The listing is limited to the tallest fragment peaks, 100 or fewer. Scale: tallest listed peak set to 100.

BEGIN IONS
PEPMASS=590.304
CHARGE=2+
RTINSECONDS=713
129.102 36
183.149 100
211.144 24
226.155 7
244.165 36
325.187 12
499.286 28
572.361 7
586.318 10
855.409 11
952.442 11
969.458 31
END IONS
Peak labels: {"y2+": 244.165, "y5+": 499.286, "y6+": 586.318, "y9+": 855.409, "y10+": 969.458, "b2+": 211.144, "b3+": 325.187, "y1-H2O+": 129.102, "y2-H2O+": 226.155, "y10-NH3+": 952.442, "a2+": 183.149}
Putative IDs: {"PINGPDSPGTPK": "fairly high"}
Formula: C51H82N14O18 | Cleavages seen: 5 of 11 | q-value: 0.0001

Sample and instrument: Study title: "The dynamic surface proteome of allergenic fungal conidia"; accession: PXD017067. The proteins had been digested by trypsin. What were the spectra measured on? Q Exactive.